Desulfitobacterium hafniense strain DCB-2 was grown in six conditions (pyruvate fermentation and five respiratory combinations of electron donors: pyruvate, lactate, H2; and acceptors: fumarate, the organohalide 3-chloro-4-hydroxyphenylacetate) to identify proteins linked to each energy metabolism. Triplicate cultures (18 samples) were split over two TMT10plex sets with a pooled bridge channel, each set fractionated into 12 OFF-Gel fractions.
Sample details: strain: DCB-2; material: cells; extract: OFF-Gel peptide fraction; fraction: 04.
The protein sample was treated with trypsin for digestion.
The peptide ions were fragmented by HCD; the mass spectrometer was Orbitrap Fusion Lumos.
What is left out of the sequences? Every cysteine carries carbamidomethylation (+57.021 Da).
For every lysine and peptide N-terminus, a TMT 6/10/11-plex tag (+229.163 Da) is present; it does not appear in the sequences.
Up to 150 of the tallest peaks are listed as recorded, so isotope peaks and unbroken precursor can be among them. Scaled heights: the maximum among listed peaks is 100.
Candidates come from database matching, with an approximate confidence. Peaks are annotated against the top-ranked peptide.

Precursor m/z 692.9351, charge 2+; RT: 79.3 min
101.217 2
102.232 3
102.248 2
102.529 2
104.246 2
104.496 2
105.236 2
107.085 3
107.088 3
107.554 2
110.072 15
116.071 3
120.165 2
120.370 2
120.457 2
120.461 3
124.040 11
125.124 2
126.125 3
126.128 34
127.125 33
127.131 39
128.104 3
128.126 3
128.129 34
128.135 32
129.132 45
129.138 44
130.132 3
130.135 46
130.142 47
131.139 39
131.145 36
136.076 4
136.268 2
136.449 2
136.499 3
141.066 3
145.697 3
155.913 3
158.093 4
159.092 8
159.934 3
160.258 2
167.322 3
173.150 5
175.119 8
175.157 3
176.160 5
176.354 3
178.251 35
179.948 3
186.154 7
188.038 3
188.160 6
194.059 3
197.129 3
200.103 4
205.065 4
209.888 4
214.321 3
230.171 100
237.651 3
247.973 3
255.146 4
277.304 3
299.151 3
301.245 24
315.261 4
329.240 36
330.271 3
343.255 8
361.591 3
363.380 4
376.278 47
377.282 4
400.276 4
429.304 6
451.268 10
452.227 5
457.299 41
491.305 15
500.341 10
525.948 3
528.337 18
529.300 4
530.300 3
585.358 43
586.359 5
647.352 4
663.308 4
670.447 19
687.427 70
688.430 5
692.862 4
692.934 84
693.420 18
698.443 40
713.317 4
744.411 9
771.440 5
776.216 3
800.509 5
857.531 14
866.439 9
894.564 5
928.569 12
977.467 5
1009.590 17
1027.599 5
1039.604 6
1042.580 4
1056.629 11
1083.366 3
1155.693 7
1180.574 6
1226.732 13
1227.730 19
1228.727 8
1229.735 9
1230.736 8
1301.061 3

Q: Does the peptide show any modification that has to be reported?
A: Nope.

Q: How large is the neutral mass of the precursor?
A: By the relation M = (m/z − 1.00728) × 2, M is 1383.856 Da.

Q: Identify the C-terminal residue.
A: Lysine, written K.

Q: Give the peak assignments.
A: 126.125: reporter ion, 126.128: reporter ion, 127.125: reporter ion, 127.131: reporter ion, 128.126: reporter ion, 128.129: reporter ion, 128.135: reporter ion, 129.132: reporter ion, 129.138: reporter ion, 130.132: reporter ion, 130.135: reporter ion, 130.142: reporter ion, 131.139: reporter ion, 131.145: reporter ion, 197.129: PV internal, 200.103: QA internal, 230.171: tag ion, 301.245: a1, 329.240: b1, 376.278: y1, 377.282: y1 iso1, 429.304: a2, 457.299: b2, 491.305: y2, 500.341: a3, 528.337: b3, 585.358: b4, 586.359: b4 iso1, 670.447: a5, 687.427: y4, 688.430: y4 iso1, 692.934: p 2+, 698.443: b5, 800.509: y5, 857.531: y6, 894.564: b7, 928.569: y7, 1009.590: b8, 1039.604: y8-NH3, 1056.629: y8

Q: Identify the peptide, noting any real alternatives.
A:
1) VQAGLPVDK (prob. 0.99)

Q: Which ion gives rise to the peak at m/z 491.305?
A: m/z 491.305 is assigned as y2, that is, the last 2 residues (DK), charge 1+.